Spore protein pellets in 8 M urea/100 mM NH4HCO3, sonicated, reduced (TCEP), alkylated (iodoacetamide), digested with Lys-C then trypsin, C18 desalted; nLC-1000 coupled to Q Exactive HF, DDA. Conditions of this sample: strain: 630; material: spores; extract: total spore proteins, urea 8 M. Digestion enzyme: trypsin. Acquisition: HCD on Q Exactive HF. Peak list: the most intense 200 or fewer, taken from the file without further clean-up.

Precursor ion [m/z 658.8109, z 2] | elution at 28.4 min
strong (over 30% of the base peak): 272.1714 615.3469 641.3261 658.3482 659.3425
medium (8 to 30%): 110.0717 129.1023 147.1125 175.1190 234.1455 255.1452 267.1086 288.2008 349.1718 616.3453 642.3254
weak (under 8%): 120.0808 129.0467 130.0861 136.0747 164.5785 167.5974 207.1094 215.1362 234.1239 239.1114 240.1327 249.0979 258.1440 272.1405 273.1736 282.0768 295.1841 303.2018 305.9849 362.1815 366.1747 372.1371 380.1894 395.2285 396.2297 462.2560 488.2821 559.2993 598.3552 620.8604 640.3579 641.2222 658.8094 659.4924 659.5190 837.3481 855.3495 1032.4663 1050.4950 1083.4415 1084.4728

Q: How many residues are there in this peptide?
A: Length: 11 residues.

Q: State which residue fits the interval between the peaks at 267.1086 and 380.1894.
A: Gap: 113.0808 | Match: leucine or isoleucine (L/I) | Residue mass: 113.0841

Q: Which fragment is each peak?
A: 147.11: y1 | 234.15: y2 | 349.17: y3 | 462.26: y4 | 1050.50: y9 | 267.11: b2 | 380.19: b3 | 129.10: y1-H2O | 130.09: y1-NH3 | 249.10: b2-H2O | 362.18: b3-H2O | 837.35: b7-H2O | 239.11: a2 | 658.81: prec^2 | 110.07: H immonium

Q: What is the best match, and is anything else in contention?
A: HEIC(+57.02)ESVIN(+0.98)SK - 0.99

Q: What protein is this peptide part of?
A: Ribonuclease R (rnr, Q185A2), residues 355 to 365.

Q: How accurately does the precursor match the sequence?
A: The m/z should be 658.8112 in theory, so the error is -0.4 ppm.

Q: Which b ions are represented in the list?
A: b2 and b3.